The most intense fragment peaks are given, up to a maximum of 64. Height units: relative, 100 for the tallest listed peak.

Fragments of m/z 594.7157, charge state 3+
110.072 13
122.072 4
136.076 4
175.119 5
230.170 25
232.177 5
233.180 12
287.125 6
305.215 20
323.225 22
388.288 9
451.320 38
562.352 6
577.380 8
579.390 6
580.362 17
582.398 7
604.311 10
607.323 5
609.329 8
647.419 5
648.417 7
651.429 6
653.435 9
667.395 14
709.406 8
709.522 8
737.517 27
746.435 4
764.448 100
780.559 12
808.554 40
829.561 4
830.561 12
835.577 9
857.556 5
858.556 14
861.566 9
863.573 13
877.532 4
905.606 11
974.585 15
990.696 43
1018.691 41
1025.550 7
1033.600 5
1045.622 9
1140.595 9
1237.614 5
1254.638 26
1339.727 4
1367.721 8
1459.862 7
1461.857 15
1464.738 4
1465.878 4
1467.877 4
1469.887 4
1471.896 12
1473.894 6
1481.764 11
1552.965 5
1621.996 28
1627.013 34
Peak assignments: 305.215 = cleaved tag; 451.320 = y1; 562.352 = y2-H2O; 580.362 = y2; 667.395 = y3; 709.522 = a1; 737.517 = b1; 746.435 = y4-H2O; 764.448 = y4; 780.559 = a2; 808.554 = b2; 877.532 = y5; 905.606 = b3; 974.585 = y6; 990.696 = a4; 1018.691 = b4; 1045.622 = y7
Matches:
1. [+304.2071]-K[+304.2071]APIPSEK[+304.2071]	99%
PTMs: a TMTpro tag on the N-terminus, a TMTpro tag on K1 and a TMTpro tag on K8; Molecular formula: C63[13C]21H143N13[15N]6O21; Mass error: +1.1 ppm; Share of listed intensity explained: 48%; Cleavages seen: 7 of 7; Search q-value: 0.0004; Order not fixed by the main ion series: none

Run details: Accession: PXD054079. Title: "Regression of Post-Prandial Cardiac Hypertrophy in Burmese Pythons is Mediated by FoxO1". The sample analysed here came from Python bivittatus. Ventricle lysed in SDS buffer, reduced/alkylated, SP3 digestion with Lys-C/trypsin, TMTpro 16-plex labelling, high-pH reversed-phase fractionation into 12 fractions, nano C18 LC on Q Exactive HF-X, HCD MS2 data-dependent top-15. The sample: material: heart ventricle tissue; mixed: pooled feeding timepoints (TMT multiplex). The digesting enzyme was trypsin. Instrument | Q Exactive HF-X. Fragments with a clear isotope pattern were recalculated as singly charged ions.